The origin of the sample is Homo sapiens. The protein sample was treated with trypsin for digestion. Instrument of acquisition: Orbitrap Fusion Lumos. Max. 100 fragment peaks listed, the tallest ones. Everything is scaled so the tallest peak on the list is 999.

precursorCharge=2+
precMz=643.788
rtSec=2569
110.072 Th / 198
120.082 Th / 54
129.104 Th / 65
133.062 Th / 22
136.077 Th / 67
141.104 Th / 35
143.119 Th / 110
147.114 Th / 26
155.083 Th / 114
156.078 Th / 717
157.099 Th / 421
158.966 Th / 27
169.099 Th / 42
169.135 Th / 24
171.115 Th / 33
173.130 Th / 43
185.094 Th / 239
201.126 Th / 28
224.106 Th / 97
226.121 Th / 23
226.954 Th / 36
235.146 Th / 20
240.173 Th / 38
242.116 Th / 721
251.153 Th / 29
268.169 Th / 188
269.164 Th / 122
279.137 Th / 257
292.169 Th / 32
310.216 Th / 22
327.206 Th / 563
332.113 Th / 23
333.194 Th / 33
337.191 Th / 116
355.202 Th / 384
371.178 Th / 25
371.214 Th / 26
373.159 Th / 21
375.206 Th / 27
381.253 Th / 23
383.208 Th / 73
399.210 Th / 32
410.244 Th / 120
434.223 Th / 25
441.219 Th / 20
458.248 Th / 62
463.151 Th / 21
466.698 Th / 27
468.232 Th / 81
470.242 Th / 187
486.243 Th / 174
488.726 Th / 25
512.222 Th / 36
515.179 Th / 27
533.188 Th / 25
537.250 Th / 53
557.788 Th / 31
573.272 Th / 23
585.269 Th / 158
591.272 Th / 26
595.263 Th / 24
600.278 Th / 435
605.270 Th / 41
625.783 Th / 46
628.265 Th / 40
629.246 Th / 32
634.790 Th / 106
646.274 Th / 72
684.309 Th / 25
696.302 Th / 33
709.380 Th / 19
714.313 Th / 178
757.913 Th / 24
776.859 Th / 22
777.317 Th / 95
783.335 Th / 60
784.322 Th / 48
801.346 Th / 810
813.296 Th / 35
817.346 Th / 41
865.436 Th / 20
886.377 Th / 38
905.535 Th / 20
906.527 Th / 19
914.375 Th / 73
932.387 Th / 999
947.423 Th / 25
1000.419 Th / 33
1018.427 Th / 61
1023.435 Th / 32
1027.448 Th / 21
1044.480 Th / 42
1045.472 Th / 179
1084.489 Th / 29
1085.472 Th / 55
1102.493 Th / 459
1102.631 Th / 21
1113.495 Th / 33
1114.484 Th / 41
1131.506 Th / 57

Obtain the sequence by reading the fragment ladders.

The neutral mass is 1285.561 Da for the 2+ precursor at m/z 643.788.

y ladder, read from the C-terminal end, beginning with water plus a proton (19.018):
y1 156.078: +137.060 = H
y2 269.164: +113.086 = L/I
y3 383.208: +114.044 = N
y4 470.242: +87.034 = S
y5 585.269: +115.027 = D
y6 714.313: +129.044 = E
y7 801.346: +87.033 = S
y8 932.387: +131.041 = M
y9 1045.472: +113.085 = L/I
y10 1102.493: +57.021 = G
Delta (MH+ - last y): 184.08 = perhaps P + S (order unknown)

We read the b series from the N-terminus, starting from a proton (1.007):
b2 185.094: +184.087 = perhaps P + S (order unknown)
b3 242.116: +57.022 = G
b4 355.202: +113.086 = L/I
b5 486.243: +131.041 = M
b6 573.272: +87.029 = S
b8 817.346: +244.074 = perhaps D + E, or M(+15.99) + P (order unknown)
b10 1018.427: +201.081 = perhaps N + S (order unknown)
b11 1131.506: +113.079 = L/I
Gap from the last b ion to MH+ - H2O: 137.05 = H

The steps fix <gap 184.087>GLMSEDSNLH, where a mass stands for residues that they leave open. Each L may be isoleucine.

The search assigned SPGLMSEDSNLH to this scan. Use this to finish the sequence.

184.087 Da is SP, whose residues add up to 184.085.
Whole peptide: calculated 1285.561 Da, measured 1285.561.

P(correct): 99%
Peaks accounted for: 110.072 (Imm-H), 143.119 (GL-CO internal), 155.083 (PG internal), 156.078 (y1), 157.099 (a2), 171.115 (GL internal), 185.094 (b2), 224.106 (b3-H2O), 242.116 (b3), 251.153 (y2-H2O), 268.169 (PGL internal), 269.164 (y2), 327.206 (a4), 332.113 (SED internal), 337.191 (b4-H2O), 355.202 (b4), 383.208 (y3), 399.210 (PGLM internal), 458.248 (a5), 463.151 (MSED internal), 466.698 (y8^2+), 468.232 (b5-H2O), 470.242 (y4), 486.243 (b5), 573.272 (b6), 585.269 (y5), 591.272 (y11-H2O^2+), 600.278 (y11^2+), 634.790 (precursor-H2O^2+), 684.309 (b7-H2O), 696.302 (y6-H2O), 714.313 (y6), 783.335 (y7-H2O), 784.322 (y7-NH3), 801.346 (y7), 817.346 (b8), 886.377 (b9-H2O), 914.375 (y8-H2O), 932.387 (y8), 1000.419 (b10-H2O), 1018.427 (b10), 1045.472 (y9), 1084.489 (y10-H2O), 1085.472 (y10-NH3), 1102.493 (y10), 1113.495 (b11-H2O), 1114.484 (b11-NH3), 1131.506 (b11)